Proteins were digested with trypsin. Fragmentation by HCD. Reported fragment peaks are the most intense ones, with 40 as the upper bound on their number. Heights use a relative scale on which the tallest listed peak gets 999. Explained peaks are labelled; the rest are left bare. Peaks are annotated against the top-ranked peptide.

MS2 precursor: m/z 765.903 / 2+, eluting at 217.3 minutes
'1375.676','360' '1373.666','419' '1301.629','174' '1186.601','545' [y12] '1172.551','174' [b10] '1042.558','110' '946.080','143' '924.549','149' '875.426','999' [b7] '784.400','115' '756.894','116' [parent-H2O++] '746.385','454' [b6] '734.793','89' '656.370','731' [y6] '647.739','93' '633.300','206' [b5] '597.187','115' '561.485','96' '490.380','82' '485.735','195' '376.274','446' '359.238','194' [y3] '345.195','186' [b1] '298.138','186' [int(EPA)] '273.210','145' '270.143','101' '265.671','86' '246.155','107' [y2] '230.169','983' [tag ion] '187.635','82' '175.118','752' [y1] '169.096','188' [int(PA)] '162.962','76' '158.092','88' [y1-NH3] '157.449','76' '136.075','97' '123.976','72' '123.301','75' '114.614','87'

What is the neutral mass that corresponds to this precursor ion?
1529.791 Da, i.e. (m/z − 1.00728) × 2.

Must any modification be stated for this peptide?
Yes, namely a TMT 6/10/11-plex tag on the N-terminus.

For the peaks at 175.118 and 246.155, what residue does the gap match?
The step is 71.037; alanine (A) has residue mass 71.037 and matches it.

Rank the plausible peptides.
(tmt)-DGSGSLEPAELAR [99%]

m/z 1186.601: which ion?
That's y12 at m/z 1186.601, in other words the last 12 residues (GSGSLEPAELAR), charge 1+.

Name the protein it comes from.
EF-hand domain-containing protein (CHLRE_05g242200v5, A0A2K3DSF6), residues 81 to 93.

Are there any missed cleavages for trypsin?
None present.

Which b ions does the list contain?
b1, b5, b6, b7 and b10.